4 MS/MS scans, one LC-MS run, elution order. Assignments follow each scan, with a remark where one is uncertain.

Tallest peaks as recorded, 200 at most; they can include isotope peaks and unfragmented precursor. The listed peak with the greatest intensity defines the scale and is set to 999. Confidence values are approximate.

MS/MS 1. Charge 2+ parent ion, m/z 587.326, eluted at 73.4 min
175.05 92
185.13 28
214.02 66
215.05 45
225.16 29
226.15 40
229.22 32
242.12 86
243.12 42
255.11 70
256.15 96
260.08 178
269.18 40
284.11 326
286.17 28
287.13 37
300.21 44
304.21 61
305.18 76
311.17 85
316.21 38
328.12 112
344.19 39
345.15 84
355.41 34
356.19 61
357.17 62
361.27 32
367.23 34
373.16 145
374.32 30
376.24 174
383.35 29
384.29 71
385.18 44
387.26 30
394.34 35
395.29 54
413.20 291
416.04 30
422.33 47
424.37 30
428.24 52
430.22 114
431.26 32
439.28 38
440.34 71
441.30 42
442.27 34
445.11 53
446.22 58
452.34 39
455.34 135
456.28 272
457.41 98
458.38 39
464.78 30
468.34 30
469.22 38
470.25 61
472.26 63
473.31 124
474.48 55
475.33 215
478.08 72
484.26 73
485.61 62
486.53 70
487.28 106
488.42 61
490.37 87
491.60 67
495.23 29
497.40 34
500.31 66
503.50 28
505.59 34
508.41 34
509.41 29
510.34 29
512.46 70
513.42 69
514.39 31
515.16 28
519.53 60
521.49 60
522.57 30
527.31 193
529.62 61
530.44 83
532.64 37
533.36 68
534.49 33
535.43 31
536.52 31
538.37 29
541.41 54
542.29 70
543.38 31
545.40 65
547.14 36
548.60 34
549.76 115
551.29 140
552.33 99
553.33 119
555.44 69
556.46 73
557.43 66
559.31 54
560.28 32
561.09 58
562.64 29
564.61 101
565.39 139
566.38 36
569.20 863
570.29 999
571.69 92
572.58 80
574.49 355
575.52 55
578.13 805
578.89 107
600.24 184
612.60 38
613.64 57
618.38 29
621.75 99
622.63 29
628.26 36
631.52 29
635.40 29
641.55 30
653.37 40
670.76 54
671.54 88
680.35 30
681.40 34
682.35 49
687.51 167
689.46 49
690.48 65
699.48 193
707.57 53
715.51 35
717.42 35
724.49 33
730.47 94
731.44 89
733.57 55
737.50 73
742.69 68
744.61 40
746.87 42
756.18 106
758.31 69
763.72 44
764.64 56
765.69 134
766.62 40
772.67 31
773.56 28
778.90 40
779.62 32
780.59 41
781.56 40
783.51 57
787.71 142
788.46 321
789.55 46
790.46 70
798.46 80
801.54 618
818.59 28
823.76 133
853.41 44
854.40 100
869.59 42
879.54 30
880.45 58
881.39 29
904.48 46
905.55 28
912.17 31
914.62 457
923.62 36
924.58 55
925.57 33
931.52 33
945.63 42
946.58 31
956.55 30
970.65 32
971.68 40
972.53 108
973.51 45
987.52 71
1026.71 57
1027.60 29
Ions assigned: y_4 = 376.24, y_5 = 475.33, y_6 = 574.49, y_7 = 687.51, y_8 = 801.54, y_9 = 914.62, b_2 = 260.08, b_3 = 373.16, b_4 = 487.28, b_5 = 600.24, b_6 = 699.48, b_7 = 798.46, b_8 = 869.59, b_2-18 = 242.12, b_4-18 = 469.22, b_4-17 = 470.25, b_6-18 = 681.40, b_6-17 = 682.35, a_3 = 345.15, p-18^2+ = 578.13, b_3 isotope = 374.32, y_6 isotope = 575.52
Hits:
1. [Carbamidomethyl]-SDINLVVAGTK (0.65)
2. SD[Carbamidomethyl]INLVVAGTK (0.05)

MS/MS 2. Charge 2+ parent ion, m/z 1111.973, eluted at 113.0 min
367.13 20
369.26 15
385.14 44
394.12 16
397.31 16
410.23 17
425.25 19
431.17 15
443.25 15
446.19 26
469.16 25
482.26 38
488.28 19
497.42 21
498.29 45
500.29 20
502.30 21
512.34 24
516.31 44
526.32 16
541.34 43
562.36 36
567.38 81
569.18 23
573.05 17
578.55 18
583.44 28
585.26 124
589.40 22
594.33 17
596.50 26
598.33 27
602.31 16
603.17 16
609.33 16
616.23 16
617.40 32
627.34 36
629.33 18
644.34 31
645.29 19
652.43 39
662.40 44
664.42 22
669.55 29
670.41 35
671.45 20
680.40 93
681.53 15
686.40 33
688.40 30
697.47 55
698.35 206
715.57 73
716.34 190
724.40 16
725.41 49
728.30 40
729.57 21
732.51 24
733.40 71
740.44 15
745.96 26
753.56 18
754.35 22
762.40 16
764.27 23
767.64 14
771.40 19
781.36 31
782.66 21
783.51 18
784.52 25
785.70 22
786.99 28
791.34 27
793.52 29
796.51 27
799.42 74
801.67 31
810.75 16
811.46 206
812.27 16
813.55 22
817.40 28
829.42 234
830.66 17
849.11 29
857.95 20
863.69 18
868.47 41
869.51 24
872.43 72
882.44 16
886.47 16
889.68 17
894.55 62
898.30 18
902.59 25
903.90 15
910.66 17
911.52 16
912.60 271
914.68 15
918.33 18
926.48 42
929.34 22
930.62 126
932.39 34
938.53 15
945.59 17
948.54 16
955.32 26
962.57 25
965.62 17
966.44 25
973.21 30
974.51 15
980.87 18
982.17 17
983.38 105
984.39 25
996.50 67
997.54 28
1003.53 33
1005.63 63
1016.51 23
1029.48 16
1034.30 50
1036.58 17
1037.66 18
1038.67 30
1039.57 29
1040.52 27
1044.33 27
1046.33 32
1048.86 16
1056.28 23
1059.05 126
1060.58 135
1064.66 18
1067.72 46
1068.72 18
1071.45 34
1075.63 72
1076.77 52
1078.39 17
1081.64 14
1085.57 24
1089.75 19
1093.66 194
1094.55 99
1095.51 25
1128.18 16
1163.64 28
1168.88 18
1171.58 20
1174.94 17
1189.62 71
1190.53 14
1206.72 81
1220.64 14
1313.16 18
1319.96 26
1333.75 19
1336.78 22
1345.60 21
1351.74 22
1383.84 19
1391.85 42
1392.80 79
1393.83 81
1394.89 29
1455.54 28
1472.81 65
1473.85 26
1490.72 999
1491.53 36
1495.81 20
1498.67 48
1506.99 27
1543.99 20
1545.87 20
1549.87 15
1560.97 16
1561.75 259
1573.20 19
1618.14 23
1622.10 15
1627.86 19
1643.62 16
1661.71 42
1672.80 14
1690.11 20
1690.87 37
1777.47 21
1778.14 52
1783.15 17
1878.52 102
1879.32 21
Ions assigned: y_5 = 562.36, y_6 = 725.41, y_7 = 872.43, y_8 = 1003.53, y_9 = 1060.58, y_10 = 1189.62, y_12 = 1393.83, y_13 = 1490.72, y_14 = 1561.75, y_15 = 1690.87, b_4 = 446.19, b_6 = 662.40, b_7 = 733.40, b_11 = 1163.64, b_13 = 1351.74, b_14 = 1498.67, b_15 = 1661.71, b_6-18 = 644.34, b_7-17 = 716.34, b_10-18 = 1016.51, y_10 isotope = 1190.53, y_12 isotope = 1394.89, y_13 isotope = 1491.53
Hits:
1. [Carbamidomethyl]-GVMTSEAPGFEGMFYDDANK (0.65)

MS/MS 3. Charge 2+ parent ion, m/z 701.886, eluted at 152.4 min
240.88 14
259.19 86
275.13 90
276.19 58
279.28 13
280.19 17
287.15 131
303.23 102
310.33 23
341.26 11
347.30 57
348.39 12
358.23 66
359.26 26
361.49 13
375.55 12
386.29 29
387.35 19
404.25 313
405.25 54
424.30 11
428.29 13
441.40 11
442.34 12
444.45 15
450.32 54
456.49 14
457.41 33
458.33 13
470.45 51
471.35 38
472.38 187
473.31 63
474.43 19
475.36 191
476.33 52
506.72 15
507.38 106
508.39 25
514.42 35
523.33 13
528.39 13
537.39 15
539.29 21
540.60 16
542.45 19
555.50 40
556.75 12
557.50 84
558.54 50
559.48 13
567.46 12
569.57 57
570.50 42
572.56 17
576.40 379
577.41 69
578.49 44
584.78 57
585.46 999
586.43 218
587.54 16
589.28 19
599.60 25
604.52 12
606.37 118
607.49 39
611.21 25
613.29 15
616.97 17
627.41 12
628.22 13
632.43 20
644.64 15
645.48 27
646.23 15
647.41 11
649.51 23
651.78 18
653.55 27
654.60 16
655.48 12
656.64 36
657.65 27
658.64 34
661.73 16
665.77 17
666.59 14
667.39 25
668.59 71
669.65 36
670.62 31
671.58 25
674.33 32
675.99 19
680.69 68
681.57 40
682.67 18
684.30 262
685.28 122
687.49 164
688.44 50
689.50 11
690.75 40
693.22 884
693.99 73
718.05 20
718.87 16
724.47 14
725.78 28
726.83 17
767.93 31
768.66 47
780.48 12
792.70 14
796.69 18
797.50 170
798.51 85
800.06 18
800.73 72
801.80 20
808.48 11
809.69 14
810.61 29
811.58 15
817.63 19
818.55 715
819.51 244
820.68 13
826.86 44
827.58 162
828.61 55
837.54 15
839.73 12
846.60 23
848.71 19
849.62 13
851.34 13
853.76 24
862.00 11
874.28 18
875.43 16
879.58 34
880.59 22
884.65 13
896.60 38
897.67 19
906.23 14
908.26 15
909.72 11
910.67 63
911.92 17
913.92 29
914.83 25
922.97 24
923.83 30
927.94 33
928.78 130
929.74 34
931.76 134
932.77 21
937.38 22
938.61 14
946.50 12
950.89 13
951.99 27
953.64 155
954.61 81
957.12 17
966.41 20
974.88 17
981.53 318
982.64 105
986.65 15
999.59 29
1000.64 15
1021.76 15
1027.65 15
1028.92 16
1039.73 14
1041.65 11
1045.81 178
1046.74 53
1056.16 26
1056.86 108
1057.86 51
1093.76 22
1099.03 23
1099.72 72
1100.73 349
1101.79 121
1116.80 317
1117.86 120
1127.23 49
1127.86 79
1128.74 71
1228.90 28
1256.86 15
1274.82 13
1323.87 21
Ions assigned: y_3 = 347.30, y_4 = 404.25, y_5 = 475.36, y_6 = 576.40, y_8 = 818.55, y_9 = 931.76, y_10 = 1045.81, y_11 = 1116.80, b_2 = 287.15, b_3 = 358.23, b_4 = 472.38, b_5 = 585.46, b_7 = 827.58, b_9 = 999.59, b_11 = 1127.86, b_12 = 1228.90, y_4-18 = 386.29, y_7-18 = 687.49, b_7-17 = 810.61, b_8-18 = 910.67, a_5 = 557.50, a_2 or y_2-17 = 259.19, p-18^2+ = 693.22, y_4 isotope = 405.25, b_4 isotope = 473.31, y_5 isotope = 476.33, y_6 isotope = 577.41, b_5 isotope = 586.43, b_7-17 isotope = 811.58, y_8 isotope = 819.51, b_7 isotope = 828.61, y_9 isotope = 932.77, b_9 isotope = 1000.64, y_10 isotope = 1046.74, y_11 isotope = 1117.86, b_11 isotope = 1128.74
Hits:
1. [Delta:H(2)C(2)]-LFANLLETAGATR (0.85)

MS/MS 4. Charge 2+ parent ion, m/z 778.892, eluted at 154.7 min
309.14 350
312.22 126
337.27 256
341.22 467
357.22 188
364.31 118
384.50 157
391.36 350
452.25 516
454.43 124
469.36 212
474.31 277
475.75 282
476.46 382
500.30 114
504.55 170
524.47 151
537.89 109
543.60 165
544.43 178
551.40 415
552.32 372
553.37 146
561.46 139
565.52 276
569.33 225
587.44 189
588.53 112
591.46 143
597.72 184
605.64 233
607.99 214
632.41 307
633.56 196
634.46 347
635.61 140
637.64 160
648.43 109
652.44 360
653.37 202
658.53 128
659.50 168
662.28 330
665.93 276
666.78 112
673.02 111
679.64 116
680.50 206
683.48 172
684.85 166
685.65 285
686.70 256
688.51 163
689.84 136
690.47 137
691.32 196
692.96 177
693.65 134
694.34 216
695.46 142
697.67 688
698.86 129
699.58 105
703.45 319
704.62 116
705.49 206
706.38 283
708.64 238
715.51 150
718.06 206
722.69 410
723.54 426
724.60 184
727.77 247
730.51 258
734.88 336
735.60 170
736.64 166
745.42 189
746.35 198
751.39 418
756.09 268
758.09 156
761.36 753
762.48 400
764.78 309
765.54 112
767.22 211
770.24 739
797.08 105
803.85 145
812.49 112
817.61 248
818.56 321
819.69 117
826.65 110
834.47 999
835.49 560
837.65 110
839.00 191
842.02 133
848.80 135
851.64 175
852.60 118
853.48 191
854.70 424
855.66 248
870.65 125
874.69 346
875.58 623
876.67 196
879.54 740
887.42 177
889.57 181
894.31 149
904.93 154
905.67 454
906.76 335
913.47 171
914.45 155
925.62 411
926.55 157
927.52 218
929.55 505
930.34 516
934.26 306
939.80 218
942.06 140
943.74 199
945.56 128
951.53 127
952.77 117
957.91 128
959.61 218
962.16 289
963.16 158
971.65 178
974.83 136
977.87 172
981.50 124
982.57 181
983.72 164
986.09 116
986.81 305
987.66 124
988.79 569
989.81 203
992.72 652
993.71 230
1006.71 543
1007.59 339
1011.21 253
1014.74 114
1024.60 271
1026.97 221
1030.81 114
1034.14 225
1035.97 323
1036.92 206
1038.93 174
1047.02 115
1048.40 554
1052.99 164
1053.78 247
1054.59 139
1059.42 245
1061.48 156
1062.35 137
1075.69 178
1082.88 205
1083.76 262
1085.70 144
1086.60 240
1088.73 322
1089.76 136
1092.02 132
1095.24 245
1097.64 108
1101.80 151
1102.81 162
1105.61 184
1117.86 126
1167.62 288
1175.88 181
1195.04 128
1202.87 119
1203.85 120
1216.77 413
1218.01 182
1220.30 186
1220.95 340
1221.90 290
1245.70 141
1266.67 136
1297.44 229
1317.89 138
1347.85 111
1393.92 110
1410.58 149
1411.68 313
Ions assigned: y_3 = 391.36, y_4 = 504.55, y_6 = 632.41, y_8 = 905.67, y_9 = 992.72, y_10 = 1105.61, y_11 = 1220.95, b_2 = 337.27, b_3 = 452.25, b_4 = 565.52, b_5 = 652.44, b_6 = 812.49, b_7 = 925.62, b_8 = 982.57, b_5-18 = 634.46, a_2 = 309.14, p-18^2+ = 770.24, b_5-18 isotope = 635.61, b_5 isotope = 653.37, y_8 isotope = 906.76, b_7 isotope = 926.55, y_9 isotope = 993.71, y_11 isotope = 1221.90
Hits:
1. [Delta:H(2)C(2)]-FYDLSC[Carbamidomethyl]LGAIMIK (0.35)

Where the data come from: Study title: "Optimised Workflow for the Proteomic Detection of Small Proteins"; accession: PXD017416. The sample comes from Bacillus subtilis subsp. subtilis str. 168. Conditions of this sample: strain: 168 trp+; material: cells; extract: trypsin digest; method: LTQ Orbitrap Elite, CID. The proteins had been digested by trypsin. Tandem mass spectra were obtained by CID. The fragment scans are low resolution (about ±0.5 m/z).